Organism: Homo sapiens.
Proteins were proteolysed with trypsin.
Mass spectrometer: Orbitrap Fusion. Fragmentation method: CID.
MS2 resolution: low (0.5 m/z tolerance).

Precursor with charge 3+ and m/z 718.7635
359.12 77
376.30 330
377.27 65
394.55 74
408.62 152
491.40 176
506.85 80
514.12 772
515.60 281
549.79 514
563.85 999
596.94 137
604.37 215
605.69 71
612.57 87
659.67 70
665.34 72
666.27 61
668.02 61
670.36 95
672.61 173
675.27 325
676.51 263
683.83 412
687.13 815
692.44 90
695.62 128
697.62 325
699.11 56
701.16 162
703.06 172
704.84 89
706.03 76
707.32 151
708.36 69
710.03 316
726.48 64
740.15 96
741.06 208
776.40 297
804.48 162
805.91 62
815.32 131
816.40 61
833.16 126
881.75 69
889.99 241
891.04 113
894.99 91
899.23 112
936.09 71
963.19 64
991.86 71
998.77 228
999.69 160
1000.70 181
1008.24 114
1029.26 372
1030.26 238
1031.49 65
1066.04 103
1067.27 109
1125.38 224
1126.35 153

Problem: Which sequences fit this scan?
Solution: (+229.16)-EK(+229.16)VPNVPQEALDK(+229.16)
Estimated confidence: 0.99

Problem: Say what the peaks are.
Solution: 376.30 y1, 377.27 y1 isotope, 491.40 y2, 514.12 b5++, 515.60 y7++, 563.85 b6++, 604.37 y3, 670.36 y10++, 675.27 y4, 776.40 b10++, 804.48 y5, 815.32 b3, 816.40 b3 isotope

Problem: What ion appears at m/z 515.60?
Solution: Ion y7++ is the peak at m/z 515.60: the last 7 residues (PQEALDK), charge 2+.

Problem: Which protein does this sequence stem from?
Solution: von Willebrand factor A domain-containing protein 8 (VWA8, A3KMH1), residues 622 to 634.